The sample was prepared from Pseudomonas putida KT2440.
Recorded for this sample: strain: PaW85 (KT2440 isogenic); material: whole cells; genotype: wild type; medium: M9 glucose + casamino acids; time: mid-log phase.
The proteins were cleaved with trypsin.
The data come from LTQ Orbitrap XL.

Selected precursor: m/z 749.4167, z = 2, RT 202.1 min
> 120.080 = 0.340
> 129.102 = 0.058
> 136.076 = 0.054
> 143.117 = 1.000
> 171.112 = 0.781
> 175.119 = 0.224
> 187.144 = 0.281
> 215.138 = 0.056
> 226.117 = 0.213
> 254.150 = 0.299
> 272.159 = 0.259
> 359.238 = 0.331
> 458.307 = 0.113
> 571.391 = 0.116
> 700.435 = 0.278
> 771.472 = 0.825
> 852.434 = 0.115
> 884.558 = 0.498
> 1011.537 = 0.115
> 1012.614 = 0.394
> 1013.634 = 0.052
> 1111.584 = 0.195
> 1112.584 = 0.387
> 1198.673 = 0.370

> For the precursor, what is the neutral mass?
That works out to 1496.819 Da: (m/z − 1.00728) × 2.

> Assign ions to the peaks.
175.119 (y1+ +R), 359.238 (y3+ +AL), 458.307 (y4+ +V), 571.391 (y5+ +L), 700.435 (y6+ +E), 771.472 (y7+ +A), 884.558 (y8+ +L), 1012.614 (y9+ +Q), 1198.673 (y11+ +GE), 171.112 (b2+ +GL), 143.117 (a2+), 272.159 (a3+)

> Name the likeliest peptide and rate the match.
- GLEGEQLAELVALR (99%)

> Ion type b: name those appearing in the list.
b2.

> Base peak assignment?
The annotation at m/z 143.117 is a2+, which stands for the first 2 residues (GL), charge 1+, minus CO.